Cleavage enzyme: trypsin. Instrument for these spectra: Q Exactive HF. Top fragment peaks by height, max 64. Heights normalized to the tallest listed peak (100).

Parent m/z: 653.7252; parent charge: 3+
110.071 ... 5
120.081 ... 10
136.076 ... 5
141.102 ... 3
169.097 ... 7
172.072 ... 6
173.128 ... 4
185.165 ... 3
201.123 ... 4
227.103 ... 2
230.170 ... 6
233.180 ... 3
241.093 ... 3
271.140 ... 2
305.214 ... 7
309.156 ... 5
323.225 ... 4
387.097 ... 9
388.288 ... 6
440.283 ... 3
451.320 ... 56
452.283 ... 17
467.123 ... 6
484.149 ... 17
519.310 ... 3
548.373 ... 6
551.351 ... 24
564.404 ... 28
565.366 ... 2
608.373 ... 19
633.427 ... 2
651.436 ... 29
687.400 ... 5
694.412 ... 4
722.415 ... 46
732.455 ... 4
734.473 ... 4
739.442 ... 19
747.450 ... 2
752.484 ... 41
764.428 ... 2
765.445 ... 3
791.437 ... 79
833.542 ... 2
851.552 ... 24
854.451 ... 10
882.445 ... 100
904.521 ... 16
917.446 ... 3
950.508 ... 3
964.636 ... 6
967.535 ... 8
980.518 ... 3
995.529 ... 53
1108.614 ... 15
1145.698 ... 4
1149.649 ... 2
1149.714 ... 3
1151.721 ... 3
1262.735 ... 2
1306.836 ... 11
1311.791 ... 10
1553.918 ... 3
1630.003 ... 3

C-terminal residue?
K (lysine).

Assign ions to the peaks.
| m/z | ion |
|---|---|
| 120.08 | immonium F |
| 172.07 | internal GN |
| 173.13 | internal VT-CO |
| 201.12 | internal VT |
| 271.14 | internal VGN |
| 305.21 | intact tag |
| 451.32 | y(1) |
| 452.28 | b(1) |
| 551.35 | b(2) |
| 564.40 | y(2) |
| 608.37 | b(3) |
| 633.43 | y(3)-H2O |
| 651.44 | y(3) |
| 722.42 | b(4) |
| 734.47 | y(4)-H2O |
| 752.48 | y(4) |
| 833.54 | y(5)-H2O |
| 851.55 | y(5) |
| 854.45 | a(5) |
| 882.45 | b(5) |
| 964.64 | y(6) |
| 967.54 | a(6) |
| 995.53 | b(6) |
| 1108.61 | b(7) |

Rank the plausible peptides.
[+304.2071]-FVGNC[+57.0215]LIVTSLK[+304.2071]
Certainty: secure, 99%

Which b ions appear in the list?
b1, b2, b3, b4, b5, b6 and b7.

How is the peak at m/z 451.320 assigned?
The ion observed at m/z 451.320 is y(1). It represents the last residue (K), charge 1+.

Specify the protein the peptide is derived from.
Neurobeachin (Nbea, A0A8I6AP41), residues 287 to 298.